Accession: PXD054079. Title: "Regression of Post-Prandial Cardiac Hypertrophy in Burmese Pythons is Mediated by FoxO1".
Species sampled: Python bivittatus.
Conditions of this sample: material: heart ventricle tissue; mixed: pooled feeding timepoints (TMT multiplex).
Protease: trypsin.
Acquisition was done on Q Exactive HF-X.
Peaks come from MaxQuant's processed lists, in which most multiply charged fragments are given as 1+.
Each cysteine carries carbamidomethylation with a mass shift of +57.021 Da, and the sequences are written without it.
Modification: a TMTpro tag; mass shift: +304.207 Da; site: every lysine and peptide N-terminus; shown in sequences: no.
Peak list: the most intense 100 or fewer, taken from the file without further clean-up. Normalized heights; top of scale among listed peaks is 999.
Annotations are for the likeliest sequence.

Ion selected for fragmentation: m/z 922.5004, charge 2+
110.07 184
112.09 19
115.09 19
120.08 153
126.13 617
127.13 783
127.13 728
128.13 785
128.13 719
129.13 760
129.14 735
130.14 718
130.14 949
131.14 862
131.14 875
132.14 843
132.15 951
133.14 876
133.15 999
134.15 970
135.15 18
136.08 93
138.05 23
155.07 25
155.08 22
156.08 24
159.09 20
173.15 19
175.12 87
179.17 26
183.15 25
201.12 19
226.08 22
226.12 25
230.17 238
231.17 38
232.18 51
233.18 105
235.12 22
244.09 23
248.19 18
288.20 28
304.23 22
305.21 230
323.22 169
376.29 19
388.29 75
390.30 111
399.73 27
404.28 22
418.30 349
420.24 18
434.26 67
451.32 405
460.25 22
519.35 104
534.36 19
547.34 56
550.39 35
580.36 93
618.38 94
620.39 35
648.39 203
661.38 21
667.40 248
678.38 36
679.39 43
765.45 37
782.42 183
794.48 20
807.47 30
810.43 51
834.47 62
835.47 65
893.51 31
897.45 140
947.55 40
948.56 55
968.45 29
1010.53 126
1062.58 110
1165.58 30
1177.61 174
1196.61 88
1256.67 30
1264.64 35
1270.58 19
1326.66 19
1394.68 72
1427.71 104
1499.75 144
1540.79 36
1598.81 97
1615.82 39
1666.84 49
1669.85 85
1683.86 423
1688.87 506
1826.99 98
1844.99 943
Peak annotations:
451.32 → y1
580.36 → y2
667.40 → y3
782.42 → y4
897.45 → y5
1010.53 → y6
1196.61 → y7
418.30 → b1
519.35 → b2
648.39 → b3
834.47 → b4
947.55 → b5
1062.58 → b6
1177.61 → b7
1264.64 → b8
390.30 → a1
620.39 → a3
159.09 → Imm-W
305.21 → cleaved tag
126.13 → tag reporter
127.13 → tag reporter
127.13 → tag reporter
128.13 → tag reporter
128.13 → tag reporter
129.13 → tag reporter
129.14 → tag reporter
130.14 → tag reporter
130.14 → tag reporter
131.14 → tag reporter
131.14 → tag reporter
132.14 → tag reporter
132.15 → tag reporter
133.14 → tag reporter
133.15 → tag reporter
134.15 → tag reporter
135.15 → tag reporter
835.47 → b4 isotope
Ranking:
  LTEWLDDSEK (prob. 0.99)
Mods: only the fixed ones
Calculated monoisotopic mass: 1842.9860 Da
Share of listed intensity explained: 76%
Bond coverage: 9 of 9
Source protein: Dystonin (DST, A0A9F5N2J8)
Neutral mass: 1842.986 Da